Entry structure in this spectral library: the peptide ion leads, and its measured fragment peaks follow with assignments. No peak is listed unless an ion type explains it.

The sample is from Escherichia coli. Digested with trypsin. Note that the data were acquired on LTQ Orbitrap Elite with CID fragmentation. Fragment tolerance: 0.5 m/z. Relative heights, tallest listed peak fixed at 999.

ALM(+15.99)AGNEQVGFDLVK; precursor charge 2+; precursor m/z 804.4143
331.92 171 b(3)
359.05 118 y(3)
403.13 152 b(4)
460.21 90 b(5)
474.20 351 y(4)
475.30 61 y(4) M+1
557.24 108 b(6)-NH3
574.27 67 b(6)
621.21 137 y(5)
678.31 999 y(6)
679.35 181 y(6) M+1
686.19 112 b(7)-NH3
703.33 196 b(7) or y(13)-H2O(2+)
777.31 401 y(7)
778.24 101 y(7) M+1
795.09 82 parent-H2O(2+)
831.35 62 b(8)
905.32 335 y(8)
913.31 428 b(9)-NH3
914.33 72 b(9)-NH3 M+1
930.24 248 b(9)
1034.34 202 y(9)
1035.20 57 y(9) M+1
1117.48 83 b(11)-NH3
1134.42 143 b(11)
1148.39 113 y(10)
1149.46 88 y(10) M+1
1205.41 278 y(11)
1206.31 124 y(11) M+1
1249.58 120 b(12)
1276.46 372 y(12)
1277.61 178 y(12) M+1
1362.42 59 b(13)
1363.40 59 b(13) M+1
1444.52 79 b(14)-NH3
1445.66 56 b(14)-NH3 M+1
1461.60 122 b(14)
1462.65 77 b(14) M+1
Estimated probability: 99%

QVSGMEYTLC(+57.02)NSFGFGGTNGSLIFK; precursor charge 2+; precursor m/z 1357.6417
407.28 128 y(3)
615.26 153 b(6)-NH3
778.37 270 y(7)
779.54 118 y(7) M+1
879.35 271 y(8)
880.48 126 y(8) M+1
991.22 140 b(9)-H2O
993.43 999 y(10)
994.46 562 y(10) M+1
1009.46 99 b(9)
1140.44 112 y(11)
1180.56 105 y(12)-NH3
1197.48 863 y(12)
1344.54 443 y(13)
1345.64 429 y(13) M+1
1431.55 224 y(14)
1545.70 294 y(15)
1687.59 135 y(16)-H2O
1705.52 546 y(16)
1818.85 351 y(17)
1819.76 474 y(17) M+1
1919.71 239 y(18)
Estimated probability: 99%